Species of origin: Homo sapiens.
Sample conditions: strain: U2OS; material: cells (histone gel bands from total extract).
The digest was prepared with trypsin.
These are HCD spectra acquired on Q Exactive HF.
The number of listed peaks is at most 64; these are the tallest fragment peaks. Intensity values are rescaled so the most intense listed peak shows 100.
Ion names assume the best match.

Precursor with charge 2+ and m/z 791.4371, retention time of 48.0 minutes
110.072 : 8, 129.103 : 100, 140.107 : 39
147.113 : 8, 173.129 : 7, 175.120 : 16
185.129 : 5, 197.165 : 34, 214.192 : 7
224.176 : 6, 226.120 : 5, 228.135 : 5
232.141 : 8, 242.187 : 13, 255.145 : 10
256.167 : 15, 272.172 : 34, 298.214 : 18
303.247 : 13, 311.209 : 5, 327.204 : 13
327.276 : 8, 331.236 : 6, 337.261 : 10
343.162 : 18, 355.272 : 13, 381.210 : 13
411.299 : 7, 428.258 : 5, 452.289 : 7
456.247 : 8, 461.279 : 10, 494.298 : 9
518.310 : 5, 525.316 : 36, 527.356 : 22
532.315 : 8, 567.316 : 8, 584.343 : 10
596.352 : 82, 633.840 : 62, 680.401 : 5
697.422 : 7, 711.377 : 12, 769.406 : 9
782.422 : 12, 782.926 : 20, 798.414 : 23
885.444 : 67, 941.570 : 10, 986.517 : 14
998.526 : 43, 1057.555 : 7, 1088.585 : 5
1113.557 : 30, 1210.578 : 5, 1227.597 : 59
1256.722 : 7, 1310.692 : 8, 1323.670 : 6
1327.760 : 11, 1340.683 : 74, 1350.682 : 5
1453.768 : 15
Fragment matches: 175.120 y1 +R, 272.172 y2 +P, 428.258 y4 +GV, 525.316 y5 +P, 596.352 y6 +A, 711.377 y7 +D, 798.414 y8 +S, 885.444 y9 +S, 998.526 y10 +L, 1113.557 y11 +D, 1227.597 y12 +N, 1340.683 y13 +L, 1453.768 y14 +I, 242.187 b2 +KI, 355.272 b3 +L, 584.343 b5 +ND, 697.422 b6 +L, 986.517 b9 +SSD, 1057.555 b10 +A, 1310.692 b13 +PGV, 255.145 y2-NH3, 1210.578 y12-NH3, 224.176 b2-H2O, 337.261 b3-H2O, 452.289 b4-NH3, 567.316 b5-NH3, 680.401 b6-NH3, 214.192 a2, 327.276 a3, 782.422 p-H2O 2+, 782.926 p-NH3 2+, 226.120 internal-APG, 228.135 internal-LN, 343.162 internal-LND, 456.247 internal-ILND
Possible sequences:
#1 KILNDLSSDAPGVPR: 99%
Modifications: none
Elemental formula: C68H116N20O23
Monoisotopic mass: 1580.8522 Da
Mass error: +4.7 ppm
Intensity explained: 60%
Bonds covered: 13 of 14
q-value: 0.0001
Source protein: Cyclic AMP-responsive element-binding protein 1 (CREB1, P16220)
Protein positions: 122-136
Measured neutral mass: 1580.860 Da
Order taken from the database: G12-V13